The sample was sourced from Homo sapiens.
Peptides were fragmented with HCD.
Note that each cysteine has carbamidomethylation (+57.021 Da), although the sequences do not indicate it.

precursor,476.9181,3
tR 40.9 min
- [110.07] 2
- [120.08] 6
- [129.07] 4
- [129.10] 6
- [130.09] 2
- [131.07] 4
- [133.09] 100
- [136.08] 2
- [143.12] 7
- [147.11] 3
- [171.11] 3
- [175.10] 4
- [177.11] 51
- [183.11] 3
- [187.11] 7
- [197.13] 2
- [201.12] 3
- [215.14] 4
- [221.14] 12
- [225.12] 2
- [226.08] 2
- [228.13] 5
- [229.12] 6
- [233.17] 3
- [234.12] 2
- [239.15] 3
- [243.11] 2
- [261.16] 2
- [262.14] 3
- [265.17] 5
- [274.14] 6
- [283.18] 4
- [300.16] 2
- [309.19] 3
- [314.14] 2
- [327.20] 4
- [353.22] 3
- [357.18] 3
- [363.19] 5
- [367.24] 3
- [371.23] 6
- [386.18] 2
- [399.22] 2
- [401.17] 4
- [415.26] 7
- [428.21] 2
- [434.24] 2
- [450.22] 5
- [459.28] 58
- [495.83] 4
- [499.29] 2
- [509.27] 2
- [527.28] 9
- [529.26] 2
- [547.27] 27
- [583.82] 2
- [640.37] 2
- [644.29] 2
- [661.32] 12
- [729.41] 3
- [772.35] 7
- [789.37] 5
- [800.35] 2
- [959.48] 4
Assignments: 129.07 -> b2, 129.10 -> y1-H2O, 130.09 -> y1-NH3, 147.11 -> y1, 228.13 -> b3, 262.14 -> y2, 274.14 -> y5^2+, 300.16 -> int(AVE), 357.18 -> b4, 363.19 -> y3, 386.18 -> y7-H2O^2+, 399.22 -> int(VELG), 401.17 -> int(PSTD), 450.22 -> y4, 499.29 -> a6, 509.27 -> b6-H2O, 527.28 -> b6, 529.26 -> y5-H2O, 547.27 -> y5, 640.37 -> b7, 644.29 -> y6-NH3, 661.32 -> y6, 772.35 -> y7-NH3, 789.37 -> y7, 959.48 -> y9
Matches: {"GAVELGIQNPSTDK": "99%"}
Calculated mass: 1427.7256 Da; Bond coverage: 12 of 13; Source protein: Myosin light chain kinase 2, skeletal/cardiac muscle (MYLK2, Q9H1R3); Location: 6-19; Organism: Homo sapiens; Residues the ladder does not order: G1-A2